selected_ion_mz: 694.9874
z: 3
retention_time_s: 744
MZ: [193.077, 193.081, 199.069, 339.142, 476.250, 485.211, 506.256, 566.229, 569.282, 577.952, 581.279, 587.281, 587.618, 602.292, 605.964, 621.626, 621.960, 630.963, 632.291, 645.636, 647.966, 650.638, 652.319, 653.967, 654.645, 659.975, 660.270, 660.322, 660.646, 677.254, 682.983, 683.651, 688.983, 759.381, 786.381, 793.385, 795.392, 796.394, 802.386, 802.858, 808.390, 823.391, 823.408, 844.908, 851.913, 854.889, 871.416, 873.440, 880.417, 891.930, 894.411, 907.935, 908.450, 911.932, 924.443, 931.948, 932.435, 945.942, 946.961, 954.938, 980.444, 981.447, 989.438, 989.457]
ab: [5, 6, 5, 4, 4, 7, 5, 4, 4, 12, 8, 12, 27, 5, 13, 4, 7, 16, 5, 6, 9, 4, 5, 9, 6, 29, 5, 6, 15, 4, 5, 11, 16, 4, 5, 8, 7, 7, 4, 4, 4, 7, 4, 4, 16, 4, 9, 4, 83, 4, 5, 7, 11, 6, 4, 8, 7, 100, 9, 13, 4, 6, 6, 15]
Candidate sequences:
- SSSGGHFGLKMRGSQAGGGMSS | 90%
Formula: C83H135N29O30S2; Calculated mass: 2081.9371 Da; Mass error: +1.6 ppm; Intensity explained: 45%; Backbone bonds with an ion: 8 of 21; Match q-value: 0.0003; Protein match: Seminal vesicle secretory protein 5 (Svs5, P30933); Position in protein: 90-111; Species: Mus musculus; Precursor neutral mass: 2081.940 Da; Stretches of unproven order: S3-F7, G8-Q15, A16-G17
Ions assigned:
193.081 y2
566.229 y7
954.938 y20++
660.270 b7
759.381 b15++
823.391 b17++
851.913 b18++
880.417 b19++
945.942 b20++
989.457 b21++
677.254 y8-NH3
786.381 b16-NH3++
871.416 b19-H2O++
980.444 b21-H2O++
688.983 precursor-H2O+++
339.142 int(SGGH)

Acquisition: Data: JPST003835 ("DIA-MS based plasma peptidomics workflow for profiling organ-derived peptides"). The biological material was derived from Mus musculus. Endogenous peptide extraction from mouse plasma (6 µL equivalent) and organs (400 µg equivalent); timsTOF HT LC-MS with DDA and DIA acquisition; some liver DDA runs compare precursor charge ranges 1-5 and 2-5. The sample: material: muscle; extract: endogenous peptide extract. No protease digestion was performed before the peptides were measured. Recorded on timsTOF HT.